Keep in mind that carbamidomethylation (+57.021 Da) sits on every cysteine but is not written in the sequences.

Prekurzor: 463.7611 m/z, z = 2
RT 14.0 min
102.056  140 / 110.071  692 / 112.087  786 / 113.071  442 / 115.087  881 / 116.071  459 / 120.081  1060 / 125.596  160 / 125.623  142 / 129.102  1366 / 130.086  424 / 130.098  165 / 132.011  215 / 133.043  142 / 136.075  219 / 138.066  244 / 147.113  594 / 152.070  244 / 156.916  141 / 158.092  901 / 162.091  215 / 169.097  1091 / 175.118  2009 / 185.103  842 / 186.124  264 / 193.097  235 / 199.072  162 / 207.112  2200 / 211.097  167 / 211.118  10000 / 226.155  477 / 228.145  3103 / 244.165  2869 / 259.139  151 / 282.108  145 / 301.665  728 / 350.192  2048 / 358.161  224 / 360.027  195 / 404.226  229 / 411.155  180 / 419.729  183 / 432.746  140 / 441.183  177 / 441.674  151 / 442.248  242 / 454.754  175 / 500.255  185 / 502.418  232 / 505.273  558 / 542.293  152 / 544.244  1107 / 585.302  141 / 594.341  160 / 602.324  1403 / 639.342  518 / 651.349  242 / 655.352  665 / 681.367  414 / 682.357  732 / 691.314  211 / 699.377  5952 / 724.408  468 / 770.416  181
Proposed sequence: ARPPTAGTR
Conf.: 0.99
Chemical formula: C38H67N15O12
Calculated monoisotopic mass: 925.5094 Da
Bonds covered: 5 of 8
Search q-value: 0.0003
Protein: Serine protease 57 (PRSS57, Q6UWY2)
Residues: 148-156
Taxon: Homo sapiens
Order taken from the database: A1-R2, A6-T8
Fragment ions: y1 at 175.118, y4 at 404.226, y5 at 505.273, y6 at 602.324, y6 2+ at 301.665, y7 at 699.377, y7 2+ at 350.192, b2 at 228.145, y1-NH3 at 158.092, y2-NH3 at 259.139, y6-NH3 at 585.302, y7-H2O at 681.367, y8-NH3 2+ at 419.729, b2-NH3 at 211.118, p-H2O 2+ at 454.754, immonium R-NH3 at 112.087

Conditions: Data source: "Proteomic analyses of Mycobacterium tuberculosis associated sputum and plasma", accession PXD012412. Species listed for the study: Mycobacterium tuberculosis and Homo sapiens. Recorded for this sample: extract: FASP tryptic digest. Proteins were digested with trypsin. Instrument: Q Exactive (fragmentation by HCD).